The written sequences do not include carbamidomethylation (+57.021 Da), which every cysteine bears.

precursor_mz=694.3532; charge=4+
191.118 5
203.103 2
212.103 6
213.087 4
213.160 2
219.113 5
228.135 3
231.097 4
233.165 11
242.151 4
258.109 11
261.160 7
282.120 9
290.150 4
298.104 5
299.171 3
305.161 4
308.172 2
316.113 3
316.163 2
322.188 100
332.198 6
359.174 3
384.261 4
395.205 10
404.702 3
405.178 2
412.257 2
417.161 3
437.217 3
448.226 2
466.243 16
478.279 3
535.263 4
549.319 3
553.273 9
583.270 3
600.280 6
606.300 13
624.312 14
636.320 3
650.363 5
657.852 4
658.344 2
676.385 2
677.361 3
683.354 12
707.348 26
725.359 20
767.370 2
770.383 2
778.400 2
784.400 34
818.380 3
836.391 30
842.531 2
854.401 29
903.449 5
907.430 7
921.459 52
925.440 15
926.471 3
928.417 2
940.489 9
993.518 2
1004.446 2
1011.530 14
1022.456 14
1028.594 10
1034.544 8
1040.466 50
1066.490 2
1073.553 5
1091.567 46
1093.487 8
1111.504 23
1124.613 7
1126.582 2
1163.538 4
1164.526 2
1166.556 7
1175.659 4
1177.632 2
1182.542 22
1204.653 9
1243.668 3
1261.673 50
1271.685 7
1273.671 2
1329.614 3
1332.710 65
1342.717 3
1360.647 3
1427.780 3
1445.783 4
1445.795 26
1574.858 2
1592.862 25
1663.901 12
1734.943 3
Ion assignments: y(2) = 322.19 | y(3) = 437.22 | y(3)++ = 219.11 | y(5) = 683.35 | y(6) = 784.40 | y(7) = 921.46 | y(8) = 1034.54 | y(9) = 1091.57 | y(10) = 1204.65 | y(11) = 1261.67 | y(12) = 1332.71 | y(13) = 1445.80 | y(14) = 1592.86 | y(15) = 1663.90 | y(16) = 1734.94 | b(3) = 282.12 | b(4) = 395.21 | b(5) = 466.24 | b(6) = 553.27 | b(7) = 624.31 | b(8) = 725.36 | b(9) = 854.40 | b(10) = 925.44 | b(11) = 1040.47 | b(12) = 1111.50 | b(13) = 1182.54 | b(14) = 1329.61 | y(2)-NH3 = 305.16 | y(6)-NH3 = 767.37 | y(7)-H2O = 903.45 | y(9)-H2O = 1073.55 | y(11)-H2O = 1243.67 | y(12)-H2O++ = 657.85 | y(12)-NH3++ = 658.34 | y(13)-H2O = 1427.78 | y(14)-H2O = 1574.86 | b(6)-H2O = 535.26 | b(7)-H2O = 606.30 | b(8)-H2O = 707.35 | b(9)-H2O = 836.39 | b(10)-H2O = 907.43 | b(11)-H2O = 1022.46 | b(12)-H2O = 1093.49 | b(13)-H2O = 1164.53 | TE-CO internal = 203.10 | TE-H2O internal = 213.09 | GLG internal = 228.14 | TE internal = 231.10 | FL-CO internal = 233.17 | LAG internal = 242.15 | ADA internal = 258.11 | FL internal = 261.16 | AAF internal = 290.15 | EAD-H2O internal = 298.10 | AGLG internal = 299.17 | GHL internal = 308.17 | EAD internal = 316.11 | AFL internal = 332.20 | DAAF internal = 405.18 | TEAD internal = 417.16
Peptide call: SGHLASATEADAAFLAGLGLHTVFDFR
Estimated probability: 0.99
Modifications: none
Elemental formula: C125H188N34O38
Share of listed intensity explained: 85%
Bond coverage: 22 of 26
Precursor neutral mass: 2773.384 Da
Order not fixed by the main ion series: S1-H3, V23-F24, F26-R27

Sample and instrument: Source species: Streptomyces rimosus subsp. rimosus. Recorded for this sample: material: cells. Enzyme: trypsin. The mass spectrometer was Q Exactive HF. Peaks come from MaxQuant's processed lists, in which most multiply charged fragments are given as 1+.